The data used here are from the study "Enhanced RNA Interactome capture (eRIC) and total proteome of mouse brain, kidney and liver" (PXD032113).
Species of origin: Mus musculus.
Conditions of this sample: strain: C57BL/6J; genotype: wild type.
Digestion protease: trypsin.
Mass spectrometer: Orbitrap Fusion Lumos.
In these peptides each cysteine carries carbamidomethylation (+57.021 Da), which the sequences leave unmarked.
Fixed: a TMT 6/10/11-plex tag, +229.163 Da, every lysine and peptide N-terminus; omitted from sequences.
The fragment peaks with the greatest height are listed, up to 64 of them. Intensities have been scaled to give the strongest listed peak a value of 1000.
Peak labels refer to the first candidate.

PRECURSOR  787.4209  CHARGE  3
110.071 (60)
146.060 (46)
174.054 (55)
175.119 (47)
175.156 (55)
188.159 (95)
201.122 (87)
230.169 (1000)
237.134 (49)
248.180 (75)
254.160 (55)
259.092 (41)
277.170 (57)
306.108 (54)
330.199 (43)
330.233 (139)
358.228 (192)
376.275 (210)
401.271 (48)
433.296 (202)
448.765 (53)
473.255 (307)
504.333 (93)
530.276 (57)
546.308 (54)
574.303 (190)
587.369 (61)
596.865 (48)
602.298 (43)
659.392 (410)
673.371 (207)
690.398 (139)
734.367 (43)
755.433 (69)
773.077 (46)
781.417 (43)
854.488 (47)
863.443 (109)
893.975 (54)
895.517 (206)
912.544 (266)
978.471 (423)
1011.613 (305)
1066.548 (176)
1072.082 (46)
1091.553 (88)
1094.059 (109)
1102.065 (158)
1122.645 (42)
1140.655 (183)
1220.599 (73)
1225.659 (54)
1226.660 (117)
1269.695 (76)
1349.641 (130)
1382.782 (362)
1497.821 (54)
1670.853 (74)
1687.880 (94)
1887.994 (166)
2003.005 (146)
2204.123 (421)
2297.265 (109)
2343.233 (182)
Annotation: [(376.28, "y1 +K"), (433.30, "y2 +G"), (659.39, "y4 +PE"), (330.20, "y4(2+)"), (912.54, "y6 +PR"), (1011.61, "y7 +V"), (1140.66, "y8 +E"), (1269.70, "y9 +E"), (1382.78, "y10 +I"), (1497.82, "y11 +D"), (1687.88, "y12 +W[+3.9949]"), (893.98, "y13(2+) +V"), (1887.99, "y14 +T"), (358.23, "b1 +Q"), (473.26, "b2 +D"), (574.30, "b3 +T"), (673.37, "b4 +V"), (863.44, "b5 +W[+3.9949]"), (978.47, "b6 +D"), (1091.55, "b7 +I"), (1220.60, "b8 +E"), (1349.64, "b9 +E"), (895.52, "y6-NH3"), (1122.65, "y8-H2O"), (1670.85, "y12-NH3"), (330.23, "a1"), (546.31, "a3"), (781.42, "p-H2O(3+)"), (201.12, "int TV"), (254.16, "int PR"), (259.09, "int EE"), (306.11, "int W[+3.9949]D"), (230.17, "intact tag")]
Peptide: QDTVW[+3.9949]DIEEVPRPEGK (90%)
Modified residues: oxidation to kynurenine on W5; Calculated monoisotopic mass: 2359.2425 Da; Mass error: -0.7 ppm; Intensity explained: 68%; Bonds covered: 13 of 15; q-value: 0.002; Source protein: Trinucleotide repeat-containing gene 6B protein (Tnrc6b, Q8BKI2); Organism: Mus musculus; Precursor neutral mass: 2359.241 Da